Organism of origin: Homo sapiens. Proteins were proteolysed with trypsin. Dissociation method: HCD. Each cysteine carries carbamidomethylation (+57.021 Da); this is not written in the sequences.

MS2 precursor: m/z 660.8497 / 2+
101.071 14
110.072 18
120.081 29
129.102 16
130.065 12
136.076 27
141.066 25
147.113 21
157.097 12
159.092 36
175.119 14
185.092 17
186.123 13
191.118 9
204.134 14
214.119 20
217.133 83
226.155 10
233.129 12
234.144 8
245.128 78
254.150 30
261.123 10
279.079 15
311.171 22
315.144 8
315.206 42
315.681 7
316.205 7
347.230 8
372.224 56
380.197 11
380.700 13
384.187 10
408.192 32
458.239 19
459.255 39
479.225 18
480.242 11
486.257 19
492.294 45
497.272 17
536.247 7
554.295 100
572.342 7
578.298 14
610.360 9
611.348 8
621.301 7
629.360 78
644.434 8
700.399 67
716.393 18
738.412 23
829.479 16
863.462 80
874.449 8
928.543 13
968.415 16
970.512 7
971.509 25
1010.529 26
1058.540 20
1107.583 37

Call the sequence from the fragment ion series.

The precursor sits at m/z 660.8497 with charge 2+, so the neutral mass is 1319.685 Da.

y ladder, starting at 19.018 for water plus a proton, read from the C-terminus:
y1 147.113: +128.095 = K
y2 204.134: +57.021 = G
y4 372.224: +168.090 = a mass that would fit A + P
y5 459.255: +87.031 = S
y6 572.342: +113.087 = L/I
y7 629.360: +57.018 = G
y8 700.399: +71.039 = A
y9 863.462: +163.063 = Y
y10 1010.529: +147.067 = F
y11 1107.583: +97.054 = P
Interval from the last y ion to the full peptide (MH+): 213.11 = a mass that would fit G + R, or N + V

b ions in order from the N-terminus, measured from a proton (1.007):
b2 214.119: +213.112 = a mass that would fit G + R, or N + V
b3 311.171: +97.052 = P
b4 458.239: +147.068 = F
b5 621.301: +163.062 = Y

Putting the steps together: (213.112 Da)PFYAGLS(168.090 Da)GK. This is not a full sequence. Any L could be I.

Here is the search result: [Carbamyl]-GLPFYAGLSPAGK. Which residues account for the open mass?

[Carbamyl]-GL weighs 213.111, for the gap of 213.112.
PA weighs 168.090, for the gap of 168.090.
Whole peptide: calculated 1319.687 Da, measured 1319.685.

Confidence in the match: 0.99
Marked peaks: 554.295: y11(2+), 217.133: PF-28 internal, 863.462: y9, 245.128: PF internal, 629.360: y7, 700.399: y8, 372.224: y4, 459.255: y5, 1107.583: y11, 408.192: PFY internal, 120.081: F immonium, 136.076: Y immonium, 1010.529: y10, 311.171: b3, 147.113: y1, 214.119: b2, 458.239: b4, 185.092: SP internal, 129.102: y1-18, 204.134: y2, 186.123: a2, 157.097: SP-28 internal, 611.348: y7-18, 572.342: y6, 621.301: b5, 536.247: PFYAG internal